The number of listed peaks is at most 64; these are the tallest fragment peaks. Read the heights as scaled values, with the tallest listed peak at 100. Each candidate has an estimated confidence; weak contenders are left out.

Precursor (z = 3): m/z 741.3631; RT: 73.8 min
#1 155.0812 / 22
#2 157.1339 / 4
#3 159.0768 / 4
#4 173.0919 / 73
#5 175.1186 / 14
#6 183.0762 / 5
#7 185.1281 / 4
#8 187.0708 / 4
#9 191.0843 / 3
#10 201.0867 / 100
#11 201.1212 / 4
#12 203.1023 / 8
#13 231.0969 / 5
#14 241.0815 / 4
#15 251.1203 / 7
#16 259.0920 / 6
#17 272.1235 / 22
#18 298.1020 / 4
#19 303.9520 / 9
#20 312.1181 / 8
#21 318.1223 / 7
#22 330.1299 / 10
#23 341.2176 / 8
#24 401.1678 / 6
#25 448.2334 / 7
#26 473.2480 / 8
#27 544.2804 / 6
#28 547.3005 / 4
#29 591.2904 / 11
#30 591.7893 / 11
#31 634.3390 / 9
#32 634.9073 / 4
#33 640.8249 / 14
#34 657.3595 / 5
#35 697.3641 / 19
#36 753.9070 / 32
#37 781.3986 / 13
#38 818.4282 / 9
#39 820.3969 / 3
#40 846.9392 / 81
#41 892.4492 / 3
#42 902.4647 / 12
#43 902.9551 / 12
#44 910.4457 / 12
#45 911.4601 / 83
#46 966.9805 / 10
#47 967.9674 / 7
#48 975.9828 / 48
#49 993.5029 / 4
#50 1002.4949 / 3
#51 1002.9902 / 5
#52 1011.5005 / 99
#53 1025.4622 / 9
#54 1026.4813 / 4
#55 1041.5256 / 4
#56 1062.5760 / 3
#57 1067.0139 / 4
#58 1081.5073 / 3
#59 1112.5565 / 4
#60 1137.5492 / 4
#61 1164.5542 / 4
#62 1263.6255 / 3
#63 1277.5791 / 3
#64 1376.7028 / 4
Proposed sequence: AEAEEGELLVRDEFSVLC(cam)R, 0.99
Molecular formula: C94H152N26O34S | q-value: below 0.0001 | From protein: Ryanodine receptor 1 (Ryr1, E9PZQ0) | Residues whose order the peaks leave open: A1-E2, L17-C18
Fragment ions: 175.12 -> y1; 448.23 -> y3; 547.30 -> y4; 634.34 -> y5; 781.40 -> y6; 910.45 -> y7; 1025.46 -> y8; 591.29 -> y9²⁺; 640.82 -> y10²⁺; 697.36 -> y11²⁺; 753.91 -> y12²⁺; 818.43 -> y13²⁺; 846.94 -> y14²⁺; 911.46 -> y15²⁺; 975.98 -> y16²⁺; 1011.50 -> y17²⁺; 201.09 -> b2; 272.12 -> b3; 401.17 -> b4; 318.12 -> y2-NH3; 1164.55 -> y9-NH3; 1376.70 -> y11-NH3; 902.96 -> y15-NH3²⁺; 966.98 -> y16-H2O²⁺; 1002.49 -> y17-H2O²⁺; 1002.99 -> y17-NH3²⁺; 1067.01 -> y18-H2O²⁺; 183.08 -> b2-H2O; 173.09 -> a2; 159.08 -> internal EG-CO; 187.07 -> internal EG; 231.10 -> internal EE-CO; 241.08 -> internal EE-H2O; 259.09 -> internal EE; 312.12 -> internal EAE-H2O; 330.13 -> internal EAE; 591.79 -> y9²⁺ 13C

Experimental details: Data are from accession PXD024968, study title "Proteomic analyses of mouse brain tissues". Origin (species): Mus musculus. Enzyme: trypsin. Instrument: Q Exactive HF, HCD.